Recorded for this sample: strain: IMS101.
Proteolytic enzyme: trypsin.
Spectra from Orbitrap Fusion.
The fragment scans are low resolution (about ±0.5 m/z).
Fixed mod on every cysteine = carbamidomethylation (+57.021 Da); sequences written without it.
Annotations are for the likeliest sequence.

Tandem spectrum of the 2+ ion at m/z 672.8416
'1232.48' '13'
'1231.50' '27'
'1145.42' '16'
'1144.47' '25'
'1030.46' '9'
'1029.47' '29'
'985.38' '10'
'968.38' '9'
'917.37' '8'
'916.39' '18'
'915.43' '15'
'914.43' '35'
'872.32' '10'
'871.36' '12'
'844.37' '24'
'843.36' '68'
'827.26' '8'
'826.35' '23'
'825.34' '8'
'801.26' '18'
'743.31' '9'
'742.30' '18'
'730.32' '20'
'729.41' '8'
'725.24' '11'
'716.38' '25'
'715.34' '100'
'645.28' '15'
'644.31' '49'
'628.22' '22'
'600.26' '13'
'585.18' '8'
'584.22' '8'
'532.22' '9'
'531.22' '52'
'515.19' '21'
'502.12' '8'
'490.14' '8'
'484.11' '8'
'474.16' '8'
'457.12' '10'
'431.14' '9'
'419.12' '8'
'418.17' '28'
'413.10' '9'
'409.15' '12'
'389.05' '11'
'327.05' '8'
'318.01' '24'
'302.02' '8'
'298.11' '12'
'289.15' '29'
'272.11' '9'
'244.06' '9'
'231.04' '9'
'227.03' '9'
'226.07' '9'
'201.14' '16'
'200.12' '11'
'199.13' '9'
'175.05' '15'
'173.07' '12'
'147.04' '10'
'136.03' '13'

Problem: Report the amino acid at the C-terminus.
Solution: It is arginine (R).

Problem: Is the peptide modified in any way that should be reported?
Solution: No modifications to list.

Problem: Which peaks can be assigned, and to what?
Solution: y1 175.05, y2 289.15, y3 418.17, y4 531.22, y5 644.31, y6 715.34, y7 843.36, y8 914.43, y9 1029.47, y9++ 515.19, y10 1144.47, y11 1231.50, b2 201.14, b4 431.14, b5 502.12, y2-NH3 272.11, y7-NH3 826.35, b3-H2O 298.11, b4-H2O 413.10, b5-H2O 484.11, a2 173.07, a5 474.16, y3 isotope 419.12, y4 isotope 532.22, y5 isotope 645.28, y6 isotope 716.38, y7-NH3 isotope 827.26, y7 isotope 844.37, y8 isotope 915.43, y9 isotope 1030.46, y10 isotope 1145.42, y11 isotope 1232.48

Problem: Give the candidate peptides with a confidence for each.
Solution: LSDDAQALIENR (confident, 99%)

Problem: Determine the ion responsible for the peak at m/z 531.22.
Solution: Ion: y4. m/z: 531.22. Corresponds to the last 4 residues (IENR), charge 1+.

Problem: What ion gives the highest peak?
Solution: The identity of the m/z 715.34 peak is y6: the last 6 residues (ALIENR), charge 1+.

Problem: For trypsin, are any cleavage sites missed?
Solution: None.